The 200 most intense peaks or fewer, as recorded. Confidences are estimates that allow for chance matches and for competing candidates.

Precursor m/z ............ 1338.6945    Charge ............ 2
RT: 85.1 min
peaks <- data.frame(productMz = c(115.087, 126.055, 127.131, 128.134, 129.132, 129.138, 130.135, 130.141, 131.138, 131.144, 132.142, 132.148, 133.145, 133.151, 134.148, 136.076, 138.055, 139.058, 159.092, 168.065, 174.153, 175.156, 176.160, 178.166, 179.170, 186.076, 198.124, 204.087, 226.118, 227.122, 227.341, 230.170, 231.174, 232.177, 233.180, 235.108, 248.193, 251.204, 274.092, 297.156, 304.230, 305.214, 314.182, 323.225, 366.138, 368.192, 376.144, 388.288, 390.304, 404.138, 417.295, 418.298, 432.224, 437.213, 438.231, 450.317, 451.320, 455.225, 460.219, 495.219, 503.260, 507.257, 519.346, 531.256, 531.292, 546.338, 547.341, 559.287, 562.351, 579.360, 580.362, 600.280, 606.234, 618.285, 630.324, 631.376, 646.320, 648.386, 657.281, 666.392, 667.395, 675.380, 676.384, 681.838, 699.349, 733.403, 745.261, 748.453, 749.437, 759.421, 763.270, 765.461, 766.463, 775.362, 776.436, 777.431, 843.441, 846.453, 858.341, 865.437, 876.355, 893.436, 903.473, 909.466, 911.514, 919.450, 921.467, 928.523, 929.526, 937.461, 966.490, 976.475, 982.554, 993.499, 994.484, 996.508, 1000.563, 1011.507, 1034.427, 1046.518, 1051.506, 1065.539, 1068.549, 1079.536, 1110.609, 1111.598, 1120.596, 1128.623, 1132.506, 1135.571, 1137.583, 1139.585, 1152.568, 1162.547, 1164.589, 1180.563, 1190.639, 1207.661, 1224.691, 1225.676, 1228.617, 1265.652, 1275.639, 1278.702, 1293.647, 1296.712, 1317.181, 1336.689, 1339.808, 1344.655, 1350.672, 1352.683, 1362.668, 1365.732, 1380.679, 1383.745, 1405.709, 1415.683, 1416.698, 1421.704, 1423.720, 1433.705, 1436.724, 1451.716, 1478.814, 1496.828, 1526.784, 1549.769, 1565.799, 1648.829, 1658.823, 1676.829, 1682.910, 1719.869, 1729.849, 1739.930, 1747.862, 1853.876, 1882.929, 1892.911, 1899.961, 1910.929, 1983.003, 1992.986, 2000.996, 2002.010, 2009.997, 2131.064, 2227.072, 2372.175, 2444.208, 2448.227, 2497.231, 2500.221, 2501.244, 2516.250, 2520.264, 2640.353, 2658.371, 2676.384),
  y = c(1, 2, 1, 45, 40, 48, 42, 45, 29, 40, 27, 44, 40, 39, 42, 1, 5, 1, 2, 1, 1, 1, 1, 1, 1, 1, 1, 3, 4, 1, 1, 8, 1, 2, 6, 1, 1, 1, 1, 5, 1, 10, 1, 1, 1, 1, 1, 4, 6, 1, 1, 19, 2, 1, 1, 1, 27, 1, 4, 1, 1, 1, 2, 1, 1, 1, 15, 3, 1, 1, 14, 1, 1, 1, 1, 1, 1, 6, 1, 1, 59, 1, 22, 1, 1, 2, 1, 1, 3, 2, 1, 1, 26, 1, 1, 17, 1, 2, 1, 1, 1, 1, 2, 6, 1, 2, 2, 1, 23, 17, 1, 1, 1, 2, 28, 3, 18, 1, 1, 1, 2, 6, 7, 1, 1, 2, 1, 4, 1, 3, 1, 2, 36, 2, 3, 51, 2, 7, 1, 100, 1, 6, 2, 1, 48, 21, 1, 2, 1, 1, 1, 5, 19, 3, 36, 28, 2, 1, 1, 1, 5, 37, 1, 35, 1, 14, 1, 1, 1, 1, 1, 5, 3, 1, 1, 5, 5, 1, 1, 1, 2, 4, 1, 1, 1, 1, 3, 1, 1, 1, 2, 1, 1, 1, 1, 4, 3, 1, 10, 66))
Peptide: [+304.2071]-LEETC[+57.0215]GWLSAPQAYVSEK[+304.2071]
Confidence in the match: 0.99
Mods: a TMTpro tag on the N-terminus, carbamidomethylation on C5 and a TMTpro tag on K18 | Explained intensity: 90% | Cleavages seen: 17 of 17 | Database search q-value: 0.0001 | Protein: 1,4-alpha-glucan branching enzyme (Gbe1, A0A0G2JTB2) | Residues: 615-632 | Organism: Rattus norvegicus | Residues whose order the peaks leave open: none
Interpreted peaks:
1225.676: y8
2676.384: p
667.395: y3
1180.563: b7
129.138: tag reporter
1293.647: b8
128.134: tag reporter
130.141: tag reporter
132.148: tag reporter
134.148: tag reporter
130.135: tag reporter
129.132: tag reporter
131.144: tag reporter
133.145: tag reporter
133.151: tag reporter
1433.705: b10-H2O
1380.679: b9
1152.568: a7
1451.716: b10
131.138: tag reporter
1383.745: y10
994.484: b6
451.320: y1
132.142: tag reporter
766.463: y4
929.526: y5
676.384: b3
1296.712: y9
1362.668: b9-H2O
418.298: b1
1000.563: y6
937.461: b5
777.431: b4
547.341: b2
580.362: y2
1496.828: y11
305.214: whole tag
1207.661: y8-H2O
909.466: a5
648.386: a3
390.304: a1
1265.652: a8
1423.720: a10
1747.862: b13
297.156: int(APQ)
1676.829: b12
1352.683: a9
1739.930: y13
226.118: int(PQ)
1128.623: y7
1910.929: b14
460.219: int(PQAY)
749.437: y4-NH3
2009.997: b15
1365.732: y10-H2O
559.287: int(PQAYV)
1682.910: y12
919.450: b5-H2O
1162.547: b7-H2O
1275.639: b8-H2O
1111.598: y7-NH3
759.421: b4-H2O
519.346: a2
1899.961: y14
159.092: imm W
976.475: b6-H2O
1478.814: y11-H2O
1278.702: y9-H2O
562.351: y2-H2O
1648.829: a12
1882.929: y14-NH3
966.490: a6
368.192: int(APQA)
1729.849: b13-H2O
748.453: y4-H2O
982.554: y6-H2O
646.320: int(PQAYVS)
911.514: y5-H2O
127.131: tag reporter
404.138: int(C[+57.0215]GW)
1892.911: b14-H2O
1658.823: b12-H2O
1719.869: a13
1983.003: y15-H2O
2000.996: y15
136.076: imm Y
227.122: int(PQ) iso1
1110.609: y7-H2O
1992.986: b15-NH3
198.124: int(PQ-CO)
235.108: int(AY)

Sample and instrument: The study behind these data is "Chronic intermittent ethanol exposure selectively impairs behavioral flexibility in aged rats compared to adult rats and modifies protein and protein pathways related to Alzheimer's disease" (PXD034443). Sample origin: Rattus norvegicus. The proteins underwent trypsin digestion. Which instrument? Q Exactive HF.